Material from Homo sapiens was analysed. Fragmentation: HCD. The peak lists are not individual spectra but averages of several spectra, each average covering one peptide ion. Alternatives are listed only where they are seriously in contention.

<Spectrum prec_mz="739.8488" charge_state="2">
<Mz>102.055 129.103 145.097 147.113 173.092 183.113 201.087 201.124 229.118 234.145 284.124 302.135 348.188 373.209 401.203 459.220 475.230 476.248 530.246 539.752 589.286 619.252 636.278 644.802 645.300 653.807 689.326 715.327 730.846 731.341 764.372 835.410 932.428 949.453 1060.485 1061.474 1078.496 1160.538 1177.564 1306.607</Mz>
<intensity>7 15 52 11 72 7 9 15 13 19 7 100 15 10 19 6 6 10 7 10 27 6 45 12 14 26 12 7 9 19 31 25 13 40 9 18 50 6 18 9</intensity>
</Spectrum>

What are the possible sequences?
* TAEVENAKC[+57.0215]QNSK: 99%

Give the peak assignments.
ion	m/z
imm. E	102.055
y(1)-H2O	129.103
a(2)	145.097
y(1)	147.113
b(2)	173.092
internal-AE	201.087
internal-EV-CO	201.124
internal-EV	229.118
y(2)	234.145
b(3)-H2O	284.124
b(3)	302.135
y(3)	348.188
a(4)	373.209
b(4)	401.203
y(4)-NH3	459.220
y(8)++	475.230
y(4)	476.248
b(5)	530.246
y(9)++	539.752
y(10)++	589.286
y(5)-NH3	619.252
y(5)	636.278
y(11)-H2O++	644.802
y(11)-NH3++	645.300
y(11)++	653.807
y(12)++	689.326
b(7)	715.327
p-H2O++	730.846
p-NH3++	731.341
y(6)	764.372
y(7)	835.410
y(8)-NH3	932.428
y(8)	949.453
y(9)-H2O	1060.485
y(9)-NH3	1061.474
y(9)	1078.496
y(10)-NH3	1160.538
y(10)	1177.564
y(11)	1306.607

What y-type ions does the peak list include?
y1, y2, y3, y4, y5, y6, y7, y8, y9, y10, y11 and y12.